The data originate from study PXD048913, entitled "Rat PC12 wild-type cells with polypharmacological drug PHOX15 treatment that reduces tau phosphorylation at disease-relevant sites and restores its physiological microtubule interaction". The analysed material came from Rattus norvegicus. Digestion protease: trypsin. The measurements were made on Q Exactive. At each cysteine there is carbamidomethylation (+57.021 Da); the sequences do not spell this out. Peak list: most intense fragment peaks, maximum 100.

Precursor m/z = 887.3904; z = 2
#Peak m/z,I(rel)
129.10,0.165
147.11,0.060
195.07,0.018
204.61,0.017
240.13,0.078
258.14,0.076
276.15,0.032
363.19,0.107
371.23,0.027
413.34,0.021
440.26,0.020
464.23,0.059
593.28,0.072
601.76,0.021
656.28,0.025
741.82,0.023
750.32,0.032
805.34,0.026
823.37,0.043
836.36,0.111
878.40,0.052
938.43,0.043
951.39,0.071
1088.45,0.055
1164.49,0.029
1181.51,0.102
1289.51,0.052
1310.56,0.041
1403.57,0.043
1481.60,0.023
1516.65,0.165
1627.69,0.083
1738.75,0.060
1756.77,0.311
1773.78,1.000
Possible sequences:
- KELNSNHDGADETSEK, probable
Modifications: none; Elemental formula: C70H112N22O32; Precursor mass error: -8.5 ppm; Backbone bonds with an ion: 11 of 15; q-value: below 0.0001; Residues whose order the peaks leave open: K1-E2, S5-N6, G9-D11
Interpreted peaks:
ion	m/z
y1-H2O	129.10
y1	147.11
b2-H2O	240.13
b2	258.14
y2	276.15
y3	363.19
b3	371.23
y4	464.23
y5	593.28
y14-NH3++	750.32
b15-H2O++	805.34
y8	836.36
p-H2O++	878.40
b8	938.43
y9	951.39
y10	1088.45
b11-NH3	1164.49
b11	1181.51
y12	1289.51
b12	1310.56
y13	1403.57
b14-NH3	1481.60
y14	1516.65
b15	1627.69
p	1773.78